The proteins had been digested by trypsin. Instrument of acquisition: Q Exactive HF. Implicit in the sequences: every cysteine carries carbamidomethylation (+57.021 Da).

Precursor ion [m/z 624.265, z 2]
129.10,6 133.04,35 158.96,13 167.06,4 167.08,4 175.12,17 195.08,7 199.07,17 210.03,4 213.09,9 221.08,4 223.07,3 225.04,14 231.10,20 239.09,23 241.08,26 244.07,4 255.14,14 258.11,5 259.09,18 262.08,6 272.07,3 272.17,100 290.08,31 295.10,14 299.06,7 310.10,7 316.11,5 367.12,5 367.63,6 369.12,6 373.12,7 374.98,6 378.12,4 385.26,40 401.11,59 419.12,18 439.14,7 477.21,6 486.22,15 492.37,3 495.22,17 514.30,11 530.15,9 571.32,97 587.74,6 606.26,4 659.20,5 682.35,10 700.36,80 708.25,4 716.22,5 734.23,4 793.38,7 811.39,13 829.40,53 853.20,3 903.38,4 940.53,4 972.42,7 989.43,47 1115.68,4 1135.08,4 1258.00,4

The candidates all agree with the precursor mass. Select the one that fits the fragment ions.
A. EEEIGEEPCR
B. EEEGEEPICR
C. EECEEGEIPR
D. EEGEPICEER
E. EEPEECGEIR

C

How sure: very high, 99%
Interpreted peaks: [(133.04, "immonium C(cam)"), (175.12, "y1"), (231.10, "a2"), (241.08, "b2-18"), (255.14, "y2-17"), (259.09, "b2"), (262.08, "internal-EC-28"), (272.07, "internal-EC-18"), (272.17, "y2"), (290.08, "internal-EC"), (316.11, "internal-EEG"), (385.26, "y3"), (401.11, "b3-18"), (419.12, "b3"), (486.22, "y8-18^2"), (495.22, "y8^2"), (514.30, "y4"), (530.15, "b4-18"), (571.32, "y5"), (659.20, "b5-18"), (682.35, "y6-18"), (700.36, "y6"), (716.22, "b6-18"), (734.23, "b6"), (811.39, "y7-18"), (829.40, "y7"), (972.42, "y8-17"), (989.43, "y8")]